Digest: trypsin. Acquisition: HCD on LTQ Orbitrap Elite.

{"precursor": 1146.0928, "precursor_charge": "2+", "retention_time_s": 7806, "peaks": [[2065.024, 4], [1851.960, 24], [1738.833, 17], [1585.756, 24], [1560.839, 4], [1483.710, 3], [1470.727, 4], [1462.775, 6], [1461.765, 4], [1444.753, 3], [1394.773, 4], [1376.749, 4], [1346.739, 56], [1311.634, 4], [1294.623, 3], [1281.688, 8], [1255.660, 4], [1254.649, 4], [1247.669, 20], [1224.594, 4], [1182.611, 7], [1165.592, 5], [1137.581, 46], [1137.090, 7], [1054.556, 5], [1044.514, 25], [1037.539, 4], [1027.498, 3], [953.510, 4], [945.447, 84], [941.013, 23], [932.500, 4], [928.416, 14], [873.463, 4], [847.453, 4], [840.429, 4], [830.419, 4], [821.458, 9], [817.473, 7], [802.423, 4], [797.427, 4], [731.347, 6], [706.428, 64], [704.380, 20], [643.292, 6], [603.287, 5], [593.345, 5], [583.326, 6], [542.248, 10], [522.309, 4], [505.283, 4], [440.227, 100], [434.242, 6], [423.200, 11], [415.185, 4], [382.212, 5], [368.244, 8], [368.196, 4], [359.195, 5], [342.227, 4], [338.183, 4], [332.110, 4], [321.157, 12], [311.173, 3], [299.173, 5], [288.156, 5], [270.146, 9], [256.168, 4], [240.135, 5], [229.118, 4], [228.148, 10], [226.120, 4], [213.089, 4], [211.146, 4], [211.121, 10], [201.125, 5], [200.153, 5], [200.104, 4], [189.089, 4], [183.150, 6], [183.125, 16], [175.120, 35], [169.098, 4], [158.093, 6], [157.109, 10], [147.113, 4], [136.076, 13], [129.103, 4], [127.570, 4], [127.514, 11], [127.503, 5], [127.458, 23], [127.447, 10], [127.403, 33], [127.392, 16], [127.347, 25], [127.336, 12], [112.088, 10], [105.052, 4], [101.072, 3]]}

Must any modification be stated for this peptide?
No modifications to list.

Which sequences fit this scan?
RAPDYQVDVPISEDLAALYR - 99%

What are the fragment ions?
[(440.227, "b4"), (945.447, "b8"), (706.428, "y6"), (1346.739, "y12"), (1137.581, "p-NH3^2"), (175.120, "y1"), (1044.514, "b9"), (1851.960, "y16"), (1585.756, "b14"), (1247.669, "y11"), (928.416, "b8-NH3"), (136.076, "imm. Y"), (321.157, "y2-NH3"), (423.200, "b4-NH3"), (211.121, "b2-NH3"), (228.148, "b2"), (157.109, "y1-H2O"), (542.248, "int. PISED"), (112.088, "imm. R-NH3"), (821.458, "y7"), (1137.090, "p-H2O^2"), (183.150, "int. PI-CO"), (158.093, "y1-NH3"), (434.242, "y3-NH3"), (1462.775, "y13 M+1"), (731.347, "b6"), (201.125, "int. IS"), (200.153, "a2"), (593.345, "y5"), (603.287, "b5"), (229.118, "int. DL"), (332.110, "int. SED"), (830.419, "b7"), (1461.765, "y13"), (338.183, "y2"), (1255.660, "b11 M+1"), (1560.839, "y14"), (256.168, "int. LAA"), (1470.727, "b13"), (505.283, "y4-NH3"), (211.146, "int. PI"), (213.089, "int. PD"), (802.423, "a7"), (1254.649, "b11"), (169.098, "int. AP"), (522.309, "y4"), (1037.539, "y9"), (1444.753, "y13-NH3"), (1027.498, "b9-NH3"), (101.072, "imm. Q")]

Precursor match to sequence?
Since the calculated m/z is 1146.0870, the error works out to +5.1 ppm.